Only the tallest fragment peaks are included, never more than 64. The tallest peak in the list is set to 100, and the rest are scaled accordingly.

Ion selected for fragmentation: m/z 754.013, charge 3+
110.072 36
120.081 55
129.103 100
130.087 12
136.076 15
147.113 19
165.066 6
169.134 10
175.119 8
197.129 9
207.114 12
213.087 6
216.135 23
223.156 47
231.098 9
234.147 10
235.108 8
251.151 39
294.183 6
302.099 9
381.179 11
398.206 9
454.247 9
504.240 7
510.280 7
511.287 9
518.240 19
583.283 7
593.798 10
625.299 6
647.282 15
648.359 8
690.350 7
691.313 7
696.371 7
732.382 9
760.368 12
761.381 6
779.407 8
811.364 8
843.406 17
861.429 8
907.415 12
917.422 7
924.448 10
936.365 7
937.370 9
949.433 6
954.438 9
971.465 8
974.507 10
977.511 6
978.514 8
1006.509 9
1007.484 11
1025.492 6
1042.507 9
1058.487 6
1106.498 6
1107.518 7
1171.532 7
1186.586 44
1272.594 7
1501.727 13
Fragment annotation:
147.113,y1+
234.147,y2+
381.179,y3+
518.240,y4+
647.282,y5+
760.368,y6+
907.415,y7+
1106.498,y9+
949.433,y16++
235.108,b2+
510.280,b4+
625.299,b5+
811.364,b7+
924.448,b8+
1025.492,b9+
129.103,y1-H2O+
130.087,y1-NH3+
216.135,y2-H2O+
583.283,y5-CH4SO+
696.371,y6-CH4SO+
843.406,y7-CH4SO+
971.465,y8-CH4SO+
1042.507,y9-CH4SO+
1272.594,y11-CH4SO+
917.422,y16-CH4SO++
1007.484,b9-H2O+
504.240,b9-H2O++
207.114,a2+
302.099,internal DEG
110.072,imm. H
120.081,imm. F
Candidates, best first:
1. FSKFDEGLTEAQM[+15.9949]IEHM[+15.9949]SK | 0.99
Share of listed intensity explained: 56% | Bond coverage: 15 of 18 | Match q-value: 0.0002 | Observed mass: 2259.017 Da

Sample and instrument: The sample was digested using trypsin. The technique used to fragment the peptides was HCD.